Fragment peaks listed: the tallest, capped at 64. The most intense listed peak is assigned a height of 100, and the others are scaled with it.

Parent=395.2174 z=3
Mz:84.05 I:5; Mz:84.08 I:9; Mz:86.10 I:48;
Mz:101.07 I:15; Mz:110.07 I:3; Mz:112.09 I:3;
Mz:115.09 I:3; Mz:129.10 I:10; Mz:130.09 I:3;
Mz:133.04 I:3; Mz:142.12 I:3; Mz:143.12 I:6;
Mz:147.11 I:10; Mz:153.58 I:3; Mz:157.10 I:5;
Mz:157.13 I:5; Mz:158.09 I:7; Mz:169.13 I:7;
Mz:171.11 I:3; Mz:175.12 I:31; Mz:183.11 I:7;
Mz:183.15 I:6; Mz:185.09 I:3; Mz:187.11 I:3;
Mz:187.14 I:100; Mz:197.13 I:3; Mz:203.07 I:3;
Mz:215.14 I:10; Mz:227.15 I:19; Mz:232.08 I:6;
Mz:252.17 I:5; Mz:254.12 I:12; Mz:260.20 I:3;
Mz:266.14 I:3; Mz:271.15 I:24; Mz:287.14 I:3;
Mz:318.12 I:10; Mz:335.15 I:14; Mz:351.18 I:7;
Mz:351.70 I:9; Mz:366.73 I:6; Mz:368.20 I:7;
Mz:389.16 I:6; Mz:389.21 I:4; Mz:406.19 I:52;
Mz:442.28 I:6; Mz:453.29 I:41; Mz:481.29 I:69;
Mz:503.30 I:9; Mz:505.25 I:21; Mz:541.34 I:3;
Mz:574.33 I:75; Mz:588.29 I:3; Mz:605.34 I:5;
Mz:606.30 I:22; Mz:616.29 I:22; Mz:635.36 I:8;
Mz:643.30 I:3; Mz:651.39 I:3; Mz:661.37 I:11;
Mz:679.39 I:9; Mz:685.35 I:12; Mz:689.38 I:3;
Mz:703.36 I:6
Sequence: NRPLPTVAC(cam)R
Assignment confidence: 99%
Mods: carbamidomethylation on C9
Mass error: +1.0 ppm
Matched intensity: 52%
From protein: Uncharacterized protein (DPMN_108061, A0A9D4K816)
Residues: 294-303
Residues the ladder does not order: N1-R2
Identified fragments: 86.10 is imm L/I, 112.09 is imm R-17, 133.04 is imm C(cam), 143.12 is internal-VA-28, 158.09 is y1-17, 171.11 is internal-VA, 175.12 is y1, 232.08 is internal-AC(cam), 254.12 is b2-17, 271.15 is b2, 318.12 is y2-17, 335.15 is y2, 351.18 is b3-17, 368.20 is b3, 389.16 is y3-17, 389.21 is precursor-18(3+), 406.19 is y3, 453.29 is a4, 481.29 is b4, 505.25 is y4, 588.29 is y5-18, 606.30 is y5, 651.39 is a6, 661.37 is b6-18, 679.39 is b6, 685.35 is y6-18, 703.36 is y6

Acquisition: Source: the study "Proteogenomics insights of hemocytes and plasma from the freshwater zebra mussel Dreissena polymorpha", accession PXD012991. The origin of the sample is Dreissena polymorpha. Digest: trypsin. For these measurements the instrument was Q Exactive.